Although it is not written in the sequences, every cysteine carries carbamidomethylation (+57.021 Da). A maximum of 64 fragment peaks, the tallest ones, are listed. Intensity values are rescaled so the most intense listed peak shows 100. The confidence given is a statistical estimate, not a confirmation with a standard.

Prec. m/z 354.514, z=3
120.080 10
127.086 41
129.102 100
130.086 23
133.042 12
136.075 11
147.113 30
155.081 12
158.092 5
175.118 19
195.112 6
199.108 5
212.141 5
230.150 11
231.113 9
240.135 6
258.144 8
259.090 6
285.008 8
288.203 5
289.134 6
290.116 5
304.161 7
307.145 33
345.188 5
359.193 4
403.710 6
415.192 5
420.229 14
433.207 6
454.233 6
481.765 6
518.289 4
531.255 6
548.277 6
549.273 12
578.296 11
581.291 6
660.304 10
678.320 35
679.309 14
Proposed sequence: GPTKEELCK [99%]
Mods: only the fixed ones | Elemental formula: C44H76N12O16S | Theoretical neutral mass: 1060.5223 Da | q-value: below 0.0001
Ions assigned: a_2 = 127.09, y_1-H2O = 129.10, y_1-NH3 = 130.09, C(cam) immonium = 133.04, y_1 = 147.11, b_2 = 155.08, internal PT = 199.11, internal TK-H2O = 212.14, internal TK = 230.15, internal KE-H2O = 240.14, internal KE = 258.14, y_2-H2O = 289.13, y_2-NH3 = 290.12, y_2 = 307.15, internal TKE = 359.19, y_6 2+ = 403.71, y_3 = 420.23, y_7 2+ = 454.23, y_4-H2O = 531.26, y_4 = 549.27, y_5-H2O = 660.30, y_5 = 678.32

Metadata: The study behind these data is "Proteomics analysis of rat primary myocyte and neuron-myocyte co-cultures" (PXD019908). The sample comes from Rattus norvegicus. The proteins had been digested by trypsin. Tandem mass spectra were obtained on Q Exactive.